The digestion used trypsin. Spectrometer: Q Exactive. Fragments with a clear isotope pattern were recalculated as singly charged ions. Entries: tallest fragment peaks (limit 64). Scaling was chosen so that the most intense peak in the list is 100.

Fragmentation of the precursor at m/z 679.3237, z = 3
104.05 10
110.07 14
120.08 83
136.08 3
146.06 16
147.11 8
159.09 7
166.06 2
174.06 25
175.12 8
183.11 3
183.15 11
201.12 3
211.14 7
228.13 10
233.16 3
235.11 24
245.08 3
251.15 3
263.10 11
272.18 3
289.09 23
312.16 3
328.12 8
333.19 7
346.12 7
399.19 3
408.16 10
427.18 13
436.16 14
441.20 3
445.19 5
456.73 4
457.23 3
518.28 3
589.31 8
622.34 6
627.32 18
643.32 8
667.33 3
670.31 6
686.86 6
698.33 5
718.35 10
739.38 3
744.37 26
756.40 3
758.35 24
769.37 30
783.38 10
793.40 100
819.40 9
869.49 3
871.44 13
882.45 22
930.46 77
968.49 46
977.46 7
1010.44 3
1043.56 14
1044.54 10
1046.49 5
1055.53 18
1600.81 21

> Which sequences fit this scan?
- [Acetyl]-MDFLDETVIHPMTAFAR (confident, 99%)

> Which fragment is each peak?
- 104.05: immonium M
- 110.07: immonium H
- 120.08: immonium F
- 146.06: a1
- 174.06: b1
- 175.12: y1
- 183.11: internal TV-H2O
- 201.12: internal TV
- 235.11: internal DF-CO
- 245.08: internal DE
- 251.15: internal IH
- 263.10: internal DF
- 289.09: b2
- 328.12: internal DET-H2O
- 346.12: internal DET
- 408.16: a3
- 436.16: b3
- 445.19: internal DETV
- 456.73: y8-H2O++
- 622.34: y11++
- 686.86: y12++
- 744.37: y13++
- 793.40: y7
- 930.46: y8
- 1600.81: y14

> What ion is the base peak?
m/z 793.40 is labelled y7, which refers to the last 7 residues (PMTAFAR), charge 1+.

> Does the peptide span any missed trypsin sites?
Zero missed sites.